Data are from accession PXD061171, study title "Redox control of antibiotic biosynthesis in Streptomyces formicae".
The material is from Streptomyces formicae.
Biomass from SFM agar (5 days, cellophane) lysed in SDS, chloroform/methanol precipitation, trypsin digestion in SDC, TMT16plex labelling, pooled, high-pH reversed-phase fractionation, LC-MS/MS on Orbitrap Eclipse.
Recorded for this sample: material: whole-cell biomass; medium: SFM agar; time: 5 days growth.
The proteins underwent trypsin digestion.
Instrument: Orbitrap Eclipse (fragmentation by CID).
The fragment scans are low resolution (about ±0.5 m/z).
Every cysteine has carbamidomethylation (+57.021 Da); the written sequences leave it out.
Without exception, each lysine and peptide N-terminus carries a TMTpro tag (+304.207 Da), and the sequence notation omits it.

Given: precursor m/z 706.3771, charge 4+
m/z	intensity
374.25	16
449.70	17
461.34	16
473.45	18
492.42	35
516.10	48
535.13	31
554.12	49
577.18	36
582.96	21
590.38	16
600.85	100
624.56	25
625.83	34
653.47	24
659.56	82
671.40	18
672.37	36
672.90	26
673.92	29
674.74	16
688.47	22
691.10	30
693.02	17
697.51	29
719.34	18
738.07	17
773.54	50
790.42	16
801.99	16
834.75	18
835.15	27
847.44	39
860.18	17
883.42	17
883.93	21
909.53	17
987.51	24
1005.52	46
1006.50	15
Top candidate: GKPVEQVAGAGGSAGTGAEESAGAR [almost certain, 99%]
Mods: only the fixed ones
Chemical formula: C105[13C]14H198N32[15N]4O42
Calculated mass: 2821.4815 Da
Error: -0.8 ppm
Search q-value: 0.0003
From protein: Putative two-component system response regulator (KY5_2103c, A0A291Q5W1)
Residues: 8-32
Organism: Streptomyces formicae
Ions assigned: y_4 374.25; y_5 461.34; y_6 590.38; b_6(2+) 624.56; b_7(2+) 673.92; y_7 719.34; b_9(2+) 738.07; b_10(2+) 773.54; y_8 790.42; b_11(2+) 801.99; y_9 847.44; b_14(2+) 909.53; y_11-18 987.51; y_11 1005.52; y_11 M+1 1006.50